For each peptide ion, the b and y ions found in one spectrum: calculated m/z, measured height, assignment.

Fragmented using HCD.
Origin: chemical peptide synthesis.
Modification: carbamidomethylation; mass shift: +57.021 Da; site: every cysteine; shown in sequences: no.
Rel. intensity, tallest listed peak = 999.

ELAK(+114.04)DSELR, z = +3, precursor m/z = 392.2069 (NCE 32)
175.119 470 y1
243.134 130 b2
252.642 20 y4^2+
288.203 929 y2
417.246 390 y3
431.225 70 y6^2+
466.743 30 y7^2+
504.278 719 y4
619.305 999 y5
861.442 20 y6
932.480 20 y7

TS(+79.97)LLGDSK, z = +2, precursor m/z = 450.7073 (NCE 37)
147.113 230 y1
234.145 999 y2
269.053 30 b2
349.172 100 y3
406.193 509 y4
519.277 569 y5
632.361 40 y6

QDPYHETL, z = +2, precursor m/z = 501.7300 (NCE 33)
132.102 999 y1
233.150 190 y2
244.093 230 b2
380.187 230 y6^2+
385.659 30 b6^2+
436.183 60 b7^2+
499.251 290 y4
504.209 30 b4
641.268 30 b5
662.314 90 y5
759.367 400 y6
871.358 60 b7
874.394 40 y7